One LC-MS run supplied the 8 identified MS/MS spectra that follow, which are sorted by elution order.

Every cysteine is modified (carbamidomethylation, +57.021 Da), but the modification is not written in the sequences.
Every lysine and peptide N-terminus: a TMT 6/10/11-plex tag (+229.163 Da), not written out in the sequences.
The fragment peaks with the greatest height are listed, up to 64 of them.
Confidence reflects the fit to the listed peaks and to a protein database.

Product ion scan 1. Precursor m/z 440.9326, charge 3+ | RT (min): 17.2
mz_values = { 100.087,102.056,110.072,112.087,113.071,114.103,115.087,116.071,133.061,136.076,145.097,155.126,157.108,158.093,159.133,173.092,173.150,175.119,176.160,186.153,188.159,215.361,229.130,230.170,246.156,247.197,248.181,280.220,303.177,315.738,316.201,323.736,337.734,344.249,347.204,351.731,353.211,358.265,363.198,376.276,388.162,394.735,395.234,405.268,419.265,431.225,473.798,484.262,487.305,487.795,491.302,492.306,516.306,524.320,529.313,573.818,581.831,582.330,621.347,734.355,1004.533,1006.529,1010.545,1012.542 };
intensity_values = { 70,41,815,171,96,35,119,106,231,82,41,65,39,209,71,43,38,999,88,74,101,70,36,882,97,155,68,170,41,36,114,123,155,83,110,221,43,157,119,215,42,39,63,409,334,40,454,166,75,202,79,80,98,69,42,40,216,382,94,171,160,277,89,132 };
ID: KSYHTAR, 99%
PTMs: only the fixed ones
Mass error: +3.3 ppm
Order not fixed by the main ion series: none
Peaks accounted for: 110.072 imm. H, 112.087 imm. R-NH3, 136.076 imm. Y, 157.108 y1-H2O, 158.093 y1-NH3, 175.119 y1, 229.130 y2-NH3, 230.170 intact tag, 246.156 y2, 337.734 b2(2+), 347.204 y3, 388.162 internal SYH, 419.265 b3(2+), 484.262 y4, 487.795 b4(2+), 529.313 b5-H2O(2+), 734.355 y6

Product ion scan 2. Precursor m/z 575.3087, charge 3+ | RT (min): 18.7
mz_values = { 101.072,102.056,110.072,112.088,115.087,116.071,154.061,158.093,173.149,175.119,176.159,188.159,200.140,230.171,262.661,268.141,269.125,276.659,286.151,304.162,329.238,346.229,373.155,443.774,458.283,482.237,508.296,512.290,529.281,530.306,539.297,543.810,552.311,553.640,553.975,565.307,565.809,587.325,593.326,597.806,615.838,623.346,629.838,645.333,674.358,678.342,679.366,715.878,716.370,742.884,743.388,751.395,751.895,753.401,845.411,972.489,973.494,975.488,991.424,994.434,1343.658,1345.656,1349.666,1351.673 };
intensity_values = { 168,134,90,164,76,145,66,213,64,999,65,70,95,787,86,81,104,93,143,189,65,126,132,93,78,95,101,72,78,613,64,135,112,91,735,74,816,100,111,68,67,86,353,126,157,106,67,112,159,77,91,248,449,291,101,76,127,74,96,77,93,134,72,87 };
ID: M(ox)SEKEDQVQR, 90%
PTMs: oxidation on M1
Mass error: +3.8 ppm
Order not fixed by the main ion series: S2-E5, Q7-Q9
Peaks accounted for: 101.072 imm. Q, 102.056 imm. E, 112.088 imm. R-NH3, 158.093 y1-NH3, 175.119 y1, 230.171 intact tag, 286.151 y2-NH3, 529.281 b3-CH4SO, 530.306 y4, 553.975 precursor-CH4SO(3+), 597.806 b6(2+), 645.333 y5, 674.358 y9(2+)

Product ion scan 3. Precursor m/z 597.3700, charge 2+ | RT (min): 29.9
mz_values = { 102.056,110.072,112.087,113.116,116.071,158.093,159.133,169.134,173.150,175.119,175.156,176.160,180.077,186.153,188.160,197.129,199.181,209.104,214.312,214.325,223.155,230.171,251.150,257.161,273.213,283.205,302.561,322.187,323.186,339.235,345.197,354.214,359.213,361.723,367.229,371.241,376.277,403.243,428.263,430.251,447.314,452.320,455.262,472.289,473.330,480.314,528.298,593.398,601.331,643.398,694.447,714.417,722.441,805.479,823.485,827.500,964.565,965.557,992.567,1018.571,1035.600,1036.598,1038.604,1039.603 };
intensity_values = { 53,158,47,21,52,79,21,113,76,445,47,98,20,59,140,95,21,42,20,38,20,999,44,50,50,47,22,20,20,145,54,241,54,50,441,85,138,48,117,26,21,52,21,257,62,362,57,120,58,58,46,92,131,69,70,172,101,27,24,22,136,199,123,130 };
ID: HLIETPVR, 90%
PTMs: only the fixed ones
Mass error: +10.3 ppm
Order not fixed by the main ion series: P6-V7
Peaks accounted for: 102.056 imm. E, 110.072 imm. H, 112.087 imm. R-NH3, 158.093 y1-NH3, 169.134 internal PV-CO, 175.119 y1, 197.129 internal PV, 230.171 intact tag, 257.161 y2-NH3, 339.235 a1, 354.214 y3-NH3, 361.723 b4(2+), 367.229 b1, 371.241 y3, 403.243 b5-H2O(2+), 452.320 a2, 455.262 y4-NH3, 472.289 y4, 480.314 b2, 593.398 b3, 601.331 y5, 694.447 a4, 714.417 y6, 722.441 b4, 805.479 b5-H2O, 823.485 b5, 827.500 y7

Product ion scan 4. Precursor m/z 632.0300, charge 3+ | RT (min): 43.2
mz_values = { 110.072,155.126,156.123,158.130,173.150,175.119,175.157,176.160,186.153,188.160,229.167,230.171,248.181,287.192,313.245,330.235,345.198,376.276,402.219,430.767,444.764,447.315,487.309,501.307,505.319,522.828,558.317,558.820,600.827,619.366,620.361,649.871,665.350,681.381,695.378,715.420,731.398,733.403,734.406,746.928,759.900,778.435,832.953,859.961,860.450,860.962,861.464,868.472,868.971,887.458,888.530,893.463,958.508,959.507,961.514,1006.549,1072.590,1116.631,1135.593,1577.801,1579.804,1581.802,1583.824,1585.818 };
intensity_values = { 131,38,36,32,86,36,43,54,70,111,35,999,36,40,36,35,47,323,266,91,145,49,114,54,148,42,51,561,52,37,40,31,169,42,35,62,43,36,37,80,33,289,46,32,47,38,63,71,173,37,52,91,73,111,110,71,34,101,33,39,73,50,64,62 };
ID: GDKELDLCEK, 90%
PTMs: only the fixed ones
Mass error: +10.3 ppm
Order not fixed by the main ion series: none
Peaks accounted for: 230.171 intact tag, 287.192 b1, 376.276 y1, 402.219 b2, 444.764 b4(2+), 487.309 y2-H2O, 501.307 b5(2+), 505.319 y2, 558.820 b6(2+), 665.350 y3, 695.378 b8(2+), 715.420 internal DKEL, 746.928 y8(2+), 759.900 b9(2+), 778.435 y4, 888.530 b4, 893.463 y5, 1006.549 y6, 1116.631 b6, 1135.593 y7

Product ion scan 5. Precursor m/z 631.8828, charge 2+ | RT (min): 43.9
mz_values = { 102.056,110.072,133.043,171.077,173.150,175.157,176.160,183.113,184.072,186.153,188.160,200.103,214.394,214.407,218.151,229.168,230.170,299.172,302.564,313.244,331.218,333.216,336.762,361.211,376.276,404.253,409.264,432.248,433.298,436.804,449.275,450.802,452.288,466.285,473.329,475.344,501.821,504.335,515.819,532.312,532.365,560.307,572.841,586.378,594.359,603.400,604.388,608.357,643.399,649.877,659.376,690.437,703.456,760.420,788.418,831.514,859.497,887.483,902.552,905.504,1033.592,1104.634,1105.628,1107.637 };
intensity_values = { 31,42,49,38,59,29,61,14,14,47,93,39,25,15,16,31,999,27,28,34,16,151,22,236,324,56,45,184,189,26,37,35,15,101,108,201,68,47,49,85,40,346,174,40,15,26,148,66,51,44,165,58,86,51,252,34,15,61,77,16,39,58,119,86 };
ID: MAQVEVK, 99%
PTMs: only the fixed ones
Mass error: +3.2 ppm
Order not fixed by the main ion series: none
Peaks accounted for: 102.056 imm. E, 200.103 internal AQ, 230.170 intact tag, 299.172 internal AQV, 333.216 a1, 361.211 b1, 376.276 y1, 404.253 a2, 432.248 b2, 475.344 y2, 532.312 a3, 560.307 b3, 586.378 y3-H2O, 604.388 y3, 659.376 b4, 703.456 y4, 760.420 a5, 788.418 b5, 831.514 y5, 859.497 a6, 887.483 b6, 902.552 y6

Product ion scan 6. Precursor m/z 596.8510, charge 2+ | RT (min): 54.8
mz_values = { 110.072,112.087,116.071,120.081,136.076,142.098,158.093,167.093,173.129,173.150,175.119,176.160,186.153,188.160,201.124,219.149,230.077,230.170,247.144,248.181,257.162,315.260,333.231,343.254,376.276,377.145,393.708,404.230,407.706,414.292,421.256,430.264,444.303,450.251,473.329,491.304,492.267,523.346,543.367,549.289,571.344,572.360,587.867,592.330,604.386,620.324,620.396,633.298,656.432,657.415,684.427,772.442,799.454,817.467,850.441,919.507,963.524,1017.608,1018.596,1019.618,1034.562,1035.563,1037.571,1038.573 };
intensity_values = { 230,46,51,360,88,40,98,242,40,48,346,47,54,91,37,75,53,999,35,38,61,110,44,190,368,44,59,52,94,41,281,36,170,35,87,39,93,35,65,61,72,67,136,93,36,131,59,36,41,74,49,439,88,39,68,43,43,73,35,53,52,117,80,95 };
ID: LTVNDFVR, 99%
PTMs: only the fixed ones
Mass error: +5.0 ppm
Order not fixed by the main ion series: none
Peaks accounted for: 112.087 imm. R-NH3, 120.081 imm. F, 158.093 y1-NH3, 175.119 y1, 230.170 intact tag, 257.162 y2-NH3, 315.260 a1, 343.254 b1, 377.145 internal NDF, 404.230 y3-NH3, 421.256 y3, 444.303 b2, 543.367 b3, 633.298 y5-NH3, 657.415 b4, 772.442 b5, 850.441 y7, 919.507 b6

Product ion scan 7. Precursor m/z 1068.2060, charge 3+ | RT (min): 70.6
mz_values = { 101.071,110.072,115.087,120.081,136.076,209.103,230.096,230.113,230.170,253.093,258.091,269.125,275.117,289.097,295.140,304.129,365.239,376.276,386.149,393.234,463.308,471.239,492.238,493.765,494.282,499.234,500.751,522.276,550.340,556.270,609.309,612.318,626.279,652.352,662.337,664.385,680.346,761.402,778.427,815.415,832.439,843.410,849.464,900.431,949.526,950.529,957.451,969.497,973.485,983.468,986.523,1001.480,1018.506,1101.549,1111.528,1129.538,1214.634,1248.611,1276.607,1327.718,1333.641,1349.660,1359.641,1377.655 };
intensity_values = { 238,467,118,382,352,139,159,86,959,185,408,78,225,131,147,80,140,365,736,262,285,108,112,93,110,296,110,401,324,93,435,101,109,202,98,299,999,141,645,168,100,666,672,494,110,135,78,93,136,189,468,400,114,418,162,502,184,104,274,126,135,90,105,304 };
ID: YESAYGTQFTPCQLLLDHANNSSK, 99%
PTMs: only the fixed ones
Mass error: +4.8 ppm
Order not fixed by the main ion series: P11-L14
Peaks accounted for: 101.071 imm. Q, 110.072 imm. H, 120.081 imm. F, 136.076 imm. Y, 209.103 internal HA, 230.096 internal PC-CO, 230.113 internal TQ, 230.170 intact tag, 253.093 internal DH, 258.091 internal PC, 289.097 internal CQ, 365.239 a1, 376.276 y1, 386.149 internal PCQ, 393.234 b1, 463.308 y2, 493.765 y7(2+), 494.282 a2, 499.234 internal PCQL, 522.276 b2, 550.340 y3, 609.309 b3, 612.318 internal PCQLL, 652.352 a4, 662.337 b4-H2O, 664.385 y4, 680.346 b4, 761.402 y5-NH3, 778.427 y5, 815.415 a5, 832.439 y6-NH3, 843.410 b5, 849.464 y6, 900.431 b6, 969.497 y7-NH3, 973.485 a7, 983.468 b7-H2O, 986.523 y7, 1001.480 b7, 1101.549 y8, 1111.528 b8-H2O, 1129.538 b8, 1214.634 y9, 1248.611 a9, 1276.607 b9, 1327.718 y10, 1349.660 a10, 1359.641 b10-H2O, 1377.655 b10

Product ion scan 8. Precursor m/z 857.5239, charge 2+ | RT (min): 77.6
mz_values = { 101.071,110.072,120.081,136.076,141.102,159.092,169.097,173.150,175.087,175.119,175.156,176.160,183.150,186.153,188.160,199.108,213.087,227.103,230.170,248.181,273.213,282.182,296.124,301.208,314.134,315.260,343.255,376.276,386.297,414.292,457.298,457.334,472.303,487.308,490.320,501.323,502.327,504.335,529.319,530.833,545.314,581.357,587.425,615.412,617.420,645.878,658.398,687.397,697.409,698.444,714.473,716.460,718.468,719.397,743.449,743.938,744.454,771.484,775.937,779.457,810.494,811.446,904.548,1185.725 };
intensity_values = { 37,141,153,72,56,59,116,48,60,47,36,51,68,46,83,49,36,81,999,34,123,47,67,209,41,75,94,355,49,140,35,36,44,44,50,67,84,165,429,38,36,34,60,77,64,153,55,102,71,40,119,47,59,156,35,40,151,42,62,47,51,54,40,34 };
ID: ALDPALWTIQK, 99%
PTMs: only the fixed ones
Mass error: +5.9 ppm
Order not fixed by the main ion series: P4-A5
Peaks accounted for: 101.071 imm. Q, 159.092 imm. W, 230.170 intact tag, 273.213 a1, 282.182 internal PAL, 301.208 b1, 376.276 y1, 386.297 a2, 414.292 b2, 487.308 y2-NH3, 501.323 a3, 504.335 y2, 529.319 b3, 617.420 y3, 697.409 b5, 718.468 y4, 810.494 b6, 904.548 y5, 1185.725 y8

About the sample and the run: Material from Mus musculus was analysed. Proteomics of mouse muscle with chronic mTORC1 stimulation through muscle-specific Tsc1 deletion, with or without PKB/Akt stimulation, compared with controls. The study tests how mTORC1 drives ubiquitin-proteasome system stimulation and muscle atrophy. Proteolysis was carried out with trypsin. Data were collected on Q Exactive HF.